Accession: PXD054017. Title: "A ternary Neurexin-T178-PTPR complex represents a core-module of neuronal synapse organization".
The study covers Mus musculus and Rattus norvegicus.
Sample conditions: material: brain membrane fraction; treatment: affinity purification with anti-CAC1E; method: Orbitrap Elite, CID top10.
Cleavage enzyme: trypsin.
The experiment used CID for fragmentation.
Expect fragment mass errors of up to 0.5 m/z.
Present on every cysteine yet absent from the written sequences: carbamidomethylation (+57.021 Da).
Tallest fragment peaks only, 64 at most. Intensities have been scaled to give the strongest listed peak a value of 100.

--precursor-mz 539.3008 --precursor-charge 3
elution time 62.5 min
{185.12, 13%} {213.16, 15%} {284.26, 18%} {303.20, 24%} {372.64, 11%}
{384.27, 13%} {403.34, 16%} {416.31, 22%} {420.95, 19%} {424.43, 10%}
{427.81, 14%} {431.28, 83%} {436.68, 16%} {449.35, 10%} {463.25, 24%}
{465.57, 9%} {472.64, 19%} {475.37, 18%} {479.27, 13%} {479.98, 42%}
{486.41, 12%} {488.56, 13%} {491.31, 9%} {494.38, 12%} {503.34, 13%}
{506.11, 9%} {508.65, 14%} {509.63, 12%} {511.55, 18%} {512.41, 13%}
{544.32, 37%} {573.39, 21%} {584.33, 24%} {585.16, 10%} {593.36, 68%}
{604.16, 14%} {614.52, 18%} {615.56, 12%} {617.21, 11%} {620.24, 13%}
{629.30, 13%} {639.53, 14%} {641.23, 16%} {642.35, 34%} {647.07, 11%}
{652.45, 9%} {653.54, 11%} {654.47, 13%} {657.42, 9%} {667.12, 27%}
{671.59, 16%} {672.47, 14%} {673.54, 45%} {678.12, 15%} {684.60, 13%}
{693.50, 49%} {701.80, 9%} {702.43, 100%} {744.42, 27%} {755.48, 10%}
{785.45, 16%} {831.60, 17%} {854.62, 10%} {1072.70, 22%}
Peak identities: 303.20 is y2 +QR; 544.32 is y4 +LQ; 673.54 is y5 +E; 744.42 is y6 +A; 831.60 is y7 +S; 416.31 is y7++; 667.12 is y12++; 702.43 is y13++ +A; 213.16 is b2 +VI; 284.26 is b3 +A; 785.45 is b8; 1072.70 is b11 +SAE; 657.42 is b13++ +LQ; 693.50 is y13-H2O++; 384.27 is b8-H2O++; 427.81 is b9-H2O++; 185.12 is a2; 403.34 is a4; 431.28 is y3 or b4; 472.64 is b10++ or y8++; 584.33 is b12-H2O++ or y11-H2O++; 593.36 is y11++ or b12++
Likeliest peptide: VIAFPGSLSAELQQR
Confidence: 99%
Elemental formula: C72H118N20O22
Calculated monoisotopic mass: 1614.8730 Da
Bond coverage: 7 of 14
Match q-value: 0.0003
Protein: NACHT and WD repeat domain-containing protein 2 (Nwd2, Q6P5U7)
Location: 903-917
Taxon: Mus musculus
Precursor neutral mass: 1614.881 Da